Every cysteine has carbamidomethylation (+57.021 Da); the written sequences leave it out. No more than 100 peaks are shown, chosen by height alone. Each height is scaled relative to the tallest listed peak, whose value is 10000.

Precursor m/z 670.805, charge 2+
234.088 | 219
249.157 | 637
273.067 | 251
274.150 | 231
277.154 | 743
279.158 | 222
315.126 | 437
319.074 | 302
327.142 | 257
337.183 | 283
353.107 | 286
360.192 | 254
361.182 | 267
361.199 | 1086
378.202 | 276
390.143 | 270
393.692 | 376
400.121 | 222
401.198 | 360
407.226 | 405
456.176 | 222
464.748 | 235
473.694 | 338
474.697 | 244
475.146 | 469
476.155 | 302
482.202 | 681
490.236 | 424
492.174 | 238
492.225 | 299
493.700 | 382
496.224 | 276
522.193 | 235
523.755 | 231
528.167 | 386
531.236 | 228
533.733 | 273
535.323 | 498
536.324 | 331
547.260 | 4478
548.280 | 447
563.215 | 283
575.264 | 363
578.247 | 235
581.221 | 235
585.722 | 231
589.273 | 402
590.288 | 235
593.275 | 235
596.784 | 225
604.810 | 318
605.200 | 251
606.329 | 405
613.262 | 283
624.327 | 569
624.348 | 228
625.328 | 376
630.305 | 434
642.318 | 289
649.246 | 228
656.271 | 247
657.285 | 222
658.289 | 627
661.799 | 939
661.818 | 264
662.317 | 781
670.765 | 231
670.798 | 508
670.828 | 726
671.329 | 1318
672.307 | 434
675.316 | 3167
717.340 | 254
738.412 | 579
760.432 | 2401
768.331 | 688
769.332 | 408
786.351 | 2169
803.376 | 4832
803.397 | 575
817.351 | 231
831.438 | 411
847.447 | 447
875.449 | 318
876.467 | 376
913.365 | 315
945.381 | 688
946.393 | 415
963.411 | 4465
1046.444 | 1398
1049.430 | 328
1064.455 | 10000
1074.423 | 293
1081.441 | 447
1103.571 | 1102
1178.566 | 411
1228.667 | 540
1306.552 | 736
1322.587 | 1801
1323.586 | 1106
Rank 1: YLTCQQGEWR
Conf.: firm
Alternative assignments: none close
PTMs: only the fixed ones | Elemental formula: C58H85N17O18S | Share of listed intensity explained: 53%
Fragment matches: {"1064.46": "y8", "803.38": "y6", "547.26": "y4", "963.41": "y7", "675.32": "y5", "786.35": "y6-NH3", "1046.44": "y8-H2O", "361.20": "y2", "661.80": "parent-H2O++", "277.15": "b2", "945.38": "y7-H2O", "482.20": "y7++", "249.16": "a2", "658.29": "y5-NH3", "490.24": "y3", "589.27": "y9++", "473.69": "y7-NH3++", "378.20": "b3", "390.14": "int. TCQ", "360.19": "b3-H2O"}

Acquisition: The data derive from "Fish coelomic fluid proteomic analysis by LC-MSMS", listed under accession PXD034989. The peptides result from digestion with trypsin. Mass spectrometer: timsTOF Pro.